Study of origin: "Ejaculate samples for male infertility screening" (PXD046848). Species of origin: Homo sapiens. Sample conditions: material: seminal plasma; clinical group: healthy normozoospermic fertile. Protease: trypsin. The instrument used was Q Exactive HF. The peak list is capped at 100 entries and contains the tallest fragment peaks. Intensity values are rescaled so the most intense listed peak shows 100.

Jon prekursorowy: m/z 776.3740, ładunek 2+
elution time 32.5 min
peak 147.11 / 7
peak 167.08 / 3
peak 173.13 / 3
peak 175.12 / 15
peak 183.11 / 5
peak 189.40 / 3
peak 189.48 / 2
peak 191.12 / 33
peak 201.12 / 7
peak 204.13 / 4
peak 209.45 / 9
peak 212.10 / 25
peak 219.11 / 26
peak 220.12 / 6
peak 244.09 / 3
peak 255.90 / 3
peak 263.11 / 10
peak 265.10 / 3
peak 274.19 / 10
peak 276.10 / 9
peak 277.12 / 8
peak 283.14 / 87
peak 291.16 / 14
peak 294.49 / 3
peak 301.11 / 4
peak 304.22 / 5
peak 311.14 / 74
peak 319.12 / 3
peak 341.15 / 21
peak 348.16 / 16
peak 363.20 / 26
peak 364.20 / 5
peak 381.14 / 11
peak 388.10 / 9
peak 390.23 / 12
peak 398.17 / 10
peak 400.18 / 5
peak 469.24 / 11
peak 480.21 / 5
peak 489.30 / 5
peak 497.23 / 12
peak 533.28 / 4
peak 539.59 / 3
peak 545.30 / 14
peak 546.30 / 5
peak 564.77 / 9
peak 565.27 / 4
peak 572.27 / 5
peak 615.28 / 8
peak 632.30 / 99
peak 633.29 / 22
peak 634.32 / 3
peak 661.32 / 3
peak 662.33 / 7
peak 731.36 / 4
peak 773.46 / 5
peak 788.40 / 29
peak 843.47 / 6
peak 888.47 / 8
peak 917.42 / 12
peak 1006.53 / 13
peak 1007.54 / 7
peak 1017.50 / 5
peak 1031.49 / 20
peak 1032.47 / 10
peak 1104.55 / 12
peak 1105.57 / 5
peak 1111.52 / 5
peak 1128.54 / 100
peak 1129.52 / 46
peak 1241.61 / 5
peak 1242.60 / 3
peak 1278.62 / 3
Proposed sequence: YFIPNEGVPGDSTR - 0.99
Calculated mass: 1550.7365 Da
Protein match: Beta-microseminoprotein (MSMB, P08118)
Observed mass: 1550.733 Da
Fragment assignments:
ion	m/z
y1 +R	175.12
y3 +ST	363.20
y6 +PGD	632.30
y7 +V	731.36
y8 +G	788.40
y9 +E	917.42
y10 +N	1031.49
y11 +P	1128.54
y11^2	564.77
y12 +I	1241.61
b2 +YF	311.14
b9	1017.50
y6-NH3	615.28
y11-NH3	1111.52
a2	283.14
int(PN)	212.10
int(NEG)	301.11
int(PNE)	341.15
int(PNEG)	398.17